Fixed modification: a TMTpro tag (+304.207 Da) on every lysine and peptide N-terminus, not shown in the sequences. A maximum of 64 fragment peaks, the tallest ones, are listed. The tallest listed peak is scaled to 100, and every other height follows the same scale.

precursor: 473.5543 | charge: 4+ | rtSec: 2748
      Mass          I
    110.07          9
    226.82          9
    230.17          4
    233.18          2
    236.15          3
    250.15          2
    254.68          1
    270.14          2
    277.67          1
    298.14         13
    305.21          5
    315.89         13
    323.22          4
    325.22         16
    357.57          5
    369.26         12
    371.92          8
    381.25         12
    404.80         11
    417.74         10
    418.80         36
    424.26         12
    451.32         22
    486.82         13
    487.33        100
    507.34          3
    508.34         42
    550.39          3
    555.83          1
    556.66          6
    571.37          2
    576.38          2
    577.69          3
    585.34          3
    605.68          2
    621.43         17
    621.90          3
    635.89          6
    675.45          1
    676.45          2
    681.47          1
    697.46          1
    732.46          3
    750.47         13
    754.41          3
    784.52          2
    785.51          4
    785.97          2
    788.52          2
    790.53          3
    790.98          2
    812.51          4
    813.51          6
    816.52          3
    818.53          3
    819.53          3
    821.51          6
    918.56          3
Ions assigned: 110.07 [imm. H], 254.68 [y2(2+)], 298.14 [int(PAE)], 305.21 [tag ion], 325.22 [b3(3+)], 357.57 [b4(3+)], 369.26 [b1(2+)], 381.25 [b5(3+)], 418.80 [b2(2+)], 424.26 [b6(3+)], 451.32 [y1], 487.33 [b3(2+)], 508.34 [y2], 571.37 [b5(2+)], 621.43 [y3], 635.89 [b6(2+)], 732.46 [y4-18], 750.47 [y4], 821.51 [y5], 918.56 [y6]
Matches:
  KVHPAELGK: very strong
Error: +0.4 ppm | Cleavages seen: 8 of 8 | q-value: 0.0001 | Protein match: Acetyl-CoA acyltransferase (Bd1835, Q6MM13) | Location: 26-34

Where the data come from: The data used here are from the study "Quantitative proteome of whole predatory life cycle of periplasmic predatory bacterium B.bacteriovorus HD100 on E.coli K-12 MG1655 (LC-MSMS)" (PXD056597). Organism(s): Bdellovibrio bacteriovorus HD100. Protein digestion was performed with trypsin. Instrument of acquisition: Orbitrap Fusion Lumos.